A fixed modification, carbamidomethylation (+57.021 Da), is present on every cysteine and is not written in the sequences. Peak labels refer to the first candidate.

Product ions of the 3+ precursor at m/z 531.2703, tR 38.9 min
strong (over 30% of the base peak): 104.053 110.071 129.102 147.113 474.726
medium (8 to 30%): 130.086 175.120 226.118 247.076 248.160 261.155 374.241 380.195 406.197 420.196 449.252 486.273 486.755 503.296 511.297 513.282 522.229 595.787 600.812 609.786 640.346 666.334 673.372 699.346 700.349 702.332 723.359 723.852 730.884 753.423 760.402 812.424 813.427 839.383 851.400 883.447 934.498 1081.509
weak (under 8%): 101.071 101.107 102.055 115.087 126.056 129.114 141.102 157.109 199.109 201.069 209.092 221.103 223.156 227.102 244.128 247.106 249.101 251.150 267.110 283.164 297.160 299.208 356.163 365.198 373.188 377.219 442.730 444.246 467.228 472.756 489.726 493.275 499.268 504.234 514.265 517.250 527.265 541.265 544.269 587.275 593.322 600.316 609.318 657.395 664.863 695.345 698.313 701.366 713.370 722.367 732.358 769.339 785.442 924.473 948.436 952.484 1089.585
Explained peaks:
mz,ion
147.113,y1
261.155,y2
374.241,y3
511.297,y4
640.346,y5
753.423,y6
377.219,y6^2
673.372,y11^2
449.252,y11^3
730.884,y12^2
247.076,b2
702.332,b6
839.383,b7
420.196,b7^2
952.484,b8
1081.509,b9
541.265,b9^2
609.786,b10^2
666.334,b11^2
723.359,b12^2
129.102,y1-18
130.086,y1-17
244.128,y2-17
664.863,y11-17^2
722.367,y12-17^2
924.473,a8
199.109,internal PT
223.156,internal HI-28
249.101,internal EH-18
251.150,internal HI
267.110,internal EH
380.195,internal HIE
493.275,internal IEHL
517.250,internal HIEH
101.107,K immonium
102.055,E immonium
104.053,M immonium
110.071,H immonium
129.114,R immonium
Putative peptide: MDTRPTHIEHLNK
Confidence: secure
Chemical formula: C67H110N22O21S
Intensity explained: 56%
Cleavages seen: 9 of 12
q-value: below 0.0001
Precursor neutral mass: 1590.789 Da
Residues the ladder does not order: T3-T6

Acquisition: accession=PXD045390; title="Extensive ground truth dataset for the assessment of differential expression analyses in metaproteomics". Proteolysis was carried out with trypsin. Fragmentation: HCD; instrument: Orbitrap Exploris 480.